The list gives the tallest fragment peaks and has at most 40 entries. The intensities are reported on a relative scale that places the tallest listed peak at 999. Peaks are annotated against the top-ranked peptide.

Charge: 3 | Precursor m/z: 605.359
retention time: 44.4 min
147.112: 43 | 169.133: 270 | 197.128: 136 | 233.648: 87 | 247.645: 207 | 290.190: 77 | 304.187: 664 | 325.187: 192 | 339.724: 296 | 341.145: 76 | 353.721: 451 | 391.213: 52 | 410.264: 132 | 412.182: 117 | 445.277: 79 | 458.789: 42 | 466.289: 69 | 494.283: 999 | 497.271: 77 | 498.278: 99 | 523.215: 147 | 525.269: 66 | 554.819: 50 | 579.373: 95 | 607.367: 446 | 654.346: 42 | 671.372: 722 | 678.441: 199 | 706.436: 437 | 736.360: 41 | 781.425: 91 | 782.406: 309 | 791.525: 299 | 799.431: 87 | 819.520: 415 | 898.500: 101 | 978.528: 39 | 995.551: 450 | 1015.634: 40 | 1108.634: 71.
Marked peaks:
- 147.11: y1
- 445.28: y4
- 671.37: y6
- 799.43: y7
- 898.50: y8
- 995.55: y9
- 498.28: y9++
- 1108.63: y10
- 554.82: y10++
- 494.28: b4
- 247.65: b4++
- 607.37: b5
- 304.19: b5++
- 706.44: b6
- 353.72: b6++
- 819.52: b7
- 410.26: b7++
- 458.79: b8++
- 1015.63: b9
- 654.35: y6-NH3
- 781.43: y7-H2O
- 782.41: y7-NH3
- 391.21: y7-H2O++
- 978.53: y9-NH3
- 466.29: a4
- 579.37: a5
- 678.44: a6
- 791.53: a7
- 169.13: int. PV-CO
- 197.13: int. PV
- 325.19: int. PVQ
- 341.15: int. PEN
- 412.18: int. PENA
- 525.27: int. PENAL
ID: RISHLVLPVQPENALK (99%)
Formula: C82H140N24O22
Theoretical neutral mass: 1813.0574 Da
Explained intensity: 91%
Cleavages seen: 9 of 15
Protein match: Torsin-1A-interacting protein 1 (TOR1AIP1, Q5JTV8)
Location: 563-578
Neutral mass: 1813.055 Da

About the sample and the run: Sample source (organism): Homo sapiens. Frag. method: HCD.